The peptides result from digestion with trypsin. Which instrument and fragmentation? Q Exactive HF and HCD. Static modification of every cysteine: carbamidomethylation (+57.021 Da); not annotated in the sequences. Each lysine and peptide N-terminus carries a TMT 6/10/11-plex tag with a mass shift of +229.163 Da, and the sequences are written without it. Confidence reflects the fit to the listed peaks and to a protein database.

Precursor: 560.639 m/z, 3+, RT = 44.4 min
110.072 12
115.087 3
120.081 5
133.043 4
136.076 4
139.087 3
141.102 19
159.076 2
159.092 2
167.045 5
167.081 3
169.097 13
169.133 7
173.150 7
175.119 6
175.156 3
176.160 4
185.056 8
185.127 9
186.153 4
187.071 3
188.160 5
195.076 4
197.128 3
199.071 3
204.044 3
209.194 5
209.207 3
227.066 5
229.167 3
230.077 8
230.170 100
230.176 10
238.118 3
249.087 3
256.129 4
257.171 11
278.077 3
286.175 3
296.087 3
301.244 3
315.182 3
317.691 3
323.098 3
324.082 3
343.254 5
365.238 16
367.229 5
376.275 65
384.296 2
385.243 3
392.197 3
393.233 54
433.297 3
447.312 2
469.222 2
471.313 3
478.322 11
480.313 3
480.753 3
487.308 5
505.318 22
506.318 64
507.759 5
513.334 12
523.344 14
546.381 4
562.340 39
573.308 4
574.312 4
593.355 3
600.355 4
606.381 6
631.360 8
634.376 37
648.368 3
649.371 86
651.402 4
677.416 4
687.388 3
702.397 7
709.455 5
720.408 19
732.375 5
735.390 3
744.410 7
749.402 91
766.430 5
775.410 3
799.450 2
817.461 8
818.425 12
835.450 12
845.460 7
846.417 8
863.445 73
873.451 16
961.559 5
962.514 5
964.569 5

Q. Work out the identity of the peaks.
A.
| m/z | ion |
|---|---|
| 376.275 | y1 +K |
| 505.318 | y2 +E |
| 562.340 | y3 +G |
| 649.371 | y4 +S |
| 720.408 | y5 +A |
| 817.461 | y6 +P |
| 393.233 | b1 +Y |
| 506.318 | b2 +L |
| 634.376 | b3 +Q |
| 749.402 | b4 +D |
| 863.445 | b5 +N |
| 487.308 | y2-H2O |
| 631.360 | y4-H2O |
| 702.397 | y5-H2O |
| 799.450 | y6-H2O |
| 732.375 | b4-NH3 |
| 846.417 | b5-NH3 |
| 365.238 | a1 |
| 478.322 | a2 |
| 606.381 | a3 |
| 835.450 | a5 |
| 141.102 | int(PA-CO) |
| 159.076 | int(AS) |
| 169.097 | int(PA) |
| 187.071 | int(GE) |
| 230.077 | int(DN) |
| 238.118 | int(PAS-H2O) |
| 256.129 | int(PAS) |
| 136.076 | imm. Y |
| 230.170 | whole tag |

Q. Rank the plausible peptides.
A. YLQDNPASGEK
Match confidence: secure
Runners-up: n/a

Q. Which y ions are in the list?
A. y1, y2, y3, y4, y5 and y6.

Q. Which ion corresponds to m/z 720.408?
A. You are looking at y5 at m/z 720.408, which corresponds to the last 5 residues (ASGEK), charge 1+.

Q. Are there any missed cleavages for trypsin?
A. There are none.

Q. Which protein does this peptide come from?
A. Lanosterol 14-alpha demethylase (CYP51A1, Q16850), residues 432 to 442.